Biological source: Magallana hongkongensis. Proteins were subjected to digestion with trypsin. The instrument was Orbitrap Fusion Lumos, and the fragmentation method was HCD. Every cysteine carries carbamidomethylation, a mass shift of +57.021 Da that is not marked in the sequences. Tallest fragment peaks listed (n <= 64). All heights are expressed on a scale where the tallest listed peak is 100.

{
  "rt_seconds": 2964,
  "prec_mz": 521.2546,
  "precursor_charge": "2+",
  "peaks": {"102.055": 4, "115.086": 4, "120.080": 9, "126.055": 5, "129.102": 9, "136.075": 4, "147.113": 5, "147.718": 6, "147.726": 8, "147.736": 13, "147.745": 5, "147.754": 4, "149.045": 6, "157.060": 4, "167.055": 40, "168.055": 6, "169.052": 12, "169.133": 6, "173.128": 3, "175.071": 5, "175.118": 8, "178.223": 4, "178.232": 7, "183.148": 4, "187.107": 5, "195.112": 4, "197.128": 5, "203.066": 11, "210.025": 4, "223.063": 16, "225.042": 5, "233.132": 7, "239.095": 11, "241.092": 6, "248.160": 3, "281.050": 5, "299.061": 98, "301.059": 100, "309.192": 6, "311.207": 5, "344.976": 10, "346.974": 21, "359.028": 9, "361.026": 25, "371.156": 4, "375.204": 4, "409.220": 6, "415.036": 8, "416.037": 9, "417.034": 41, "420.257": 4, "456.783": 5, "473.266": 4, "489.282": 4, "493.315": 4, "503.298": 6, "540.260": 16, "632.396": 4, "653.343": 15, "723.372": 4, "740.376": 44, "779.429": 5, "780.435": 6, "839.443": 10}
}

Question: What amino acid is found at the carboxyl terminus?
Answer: Arginine, written R.

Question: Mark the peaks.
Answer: 740.376 is y(6), 540.260 is y(4), 653.343 is y(5), 203.066 is b(2), 839.443 is y(7), 120.080 is imm F, 175.118 is y(1), 409.220 is y(3), 175.071 is a(2), 371.156 is b(4)-H2O

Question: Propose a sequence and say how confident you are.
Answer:
* SDVSLMFSR: confident, 99%

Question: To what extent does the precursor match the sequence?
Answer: The calculated value is m/z 521.2553, and the resulting error is -1.4 ppm.

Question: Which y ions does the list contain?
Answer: y1, y3, y4, y5, y6 and y7.

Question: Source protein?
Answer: Uncharacterized protein (CGI_10007514, K1QJE2, Magallana gigas), residues 70 to 78; number of other genes with the same peptide: 1.